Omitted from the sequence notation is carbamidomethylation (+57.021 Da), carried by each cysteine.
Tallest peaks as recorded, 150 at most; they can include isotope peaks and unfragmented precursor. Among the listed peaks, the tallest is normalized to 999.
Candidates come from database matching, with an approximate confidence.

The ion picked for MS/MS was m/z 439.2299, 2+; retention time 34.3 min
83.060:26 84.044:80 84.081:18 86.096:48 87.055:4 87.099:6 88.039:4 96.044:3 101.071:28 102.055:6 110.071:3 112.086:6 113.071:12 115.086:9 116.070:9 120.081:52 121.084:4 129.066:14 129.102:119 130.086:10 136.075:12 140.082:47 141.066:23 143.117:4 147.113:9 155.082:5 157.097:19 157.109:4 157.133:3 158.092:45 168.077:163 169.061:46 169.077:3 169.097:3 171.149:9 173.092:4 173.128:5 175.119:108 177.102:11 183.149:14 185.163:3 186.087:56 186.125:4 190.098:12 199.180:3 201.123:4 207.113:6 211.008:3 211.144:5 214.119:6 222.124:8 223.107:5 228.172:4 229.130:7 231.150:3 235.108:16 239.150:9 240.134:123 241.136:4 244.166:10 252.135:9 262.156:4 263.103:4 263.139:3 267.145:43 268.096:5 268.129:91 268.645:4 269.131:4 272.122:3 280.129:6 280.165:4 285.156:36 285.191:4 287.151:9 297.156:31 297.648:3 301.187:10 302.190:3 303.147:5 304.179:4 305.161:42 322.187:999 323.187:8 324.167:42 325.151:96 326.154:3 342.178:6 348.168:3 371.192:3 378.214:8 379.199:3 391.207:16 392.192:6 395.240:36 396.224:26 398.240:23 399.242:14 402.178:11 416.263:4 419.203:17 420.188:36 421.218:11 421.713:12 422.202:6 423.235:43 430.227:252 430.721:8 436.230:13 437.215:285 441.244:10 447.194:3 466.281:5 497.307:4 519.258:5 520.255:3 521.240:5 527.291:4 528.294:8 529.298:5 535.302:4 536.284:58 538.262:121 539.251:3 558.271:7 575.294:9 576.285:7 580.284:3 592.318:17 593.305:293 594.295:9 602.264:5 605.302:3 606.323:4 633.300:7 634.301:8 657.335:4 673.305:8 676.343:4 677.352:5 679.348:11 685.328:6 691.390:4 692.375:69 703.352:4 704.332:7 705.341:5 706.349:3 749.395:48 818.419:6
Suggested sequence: QGVGVN[Deamidated]FR (99%)
Modifications: deamidation on N6; Calculated monoisotopic mass: 876.4454 Da; Precursor error: -0.1 ppm; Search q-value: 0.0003; Taxon: Pisum sativum; Precursor neutral mass: 876.445 Da; Residues whose order the peaks leave open: none
Assignments:
| m/z | ion |
|---|---|
| 322.187 | y2 |
| 593.305 | y5 |
| 437.215 | y3 |
| 430.227 | prec-H2O(2+) |
| 168.077 | b2-H2O |
| 538.262 | b6-H2O |
| 129.102 | GV-CO internal |
| 175.119 | y1 |
| 325.151 | b4-NH3 |
| 268.129 | b3-NH3 |
| 84.044 | imm Q-NH3 |
| 692.375 | y6 |
| 536.284 | y4 |
| 186.087 | b2 |
| 120.081 | imm F |
| 749.395 | y7 |
| 169.061 | b2-NH3 |
| 158.092 | a2 |
| 267.145 | b3-H2O |
| 423.235 | b5-H2O |
| 324.167 | b4-H2O |
| 305.161 | y2-NH3 |
| 285.156 | b3 |
| 420.188 | y3-NH3 |
| 297.156 | y5(2+) |
| 101.071 | a1 |
| 157.097 | GV internal |
| 419.203 | y3-H2O |
| 235.108 | N[Deamidated]F-CO internal |
| 441.244 | b5 |
| 430.721 | prec-NH3(2+) |
| 112.086 | imm R-NH3 |
| 685.328 | b7-H2O |
| 214.119 | GVG internal |
| 342.178 | b4 |
| 519.258 | y4-NH3 |
| 121.084 | imm F isotope |
| 304.179 | y2-H2O |
| 263.103 | N[Deamidated]F internal |
| 157.109 | y1-H2O |
| 268.645 | y4(2+) |
| 269.131 | b3-NH3 isotope |
| 539.251 | b6-NH3 |
| 272.122 | GVN[Deamidated] internal |
| 326.154 | b4-NH3 isotope |
| 371.192 | VGVN[Deamidated] internal |

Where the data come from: The sample was sourced from Lathyrus oleraceus. The peptides result from digestion with trypsin. What were the spectra measured on? Orbitrap Eclipse.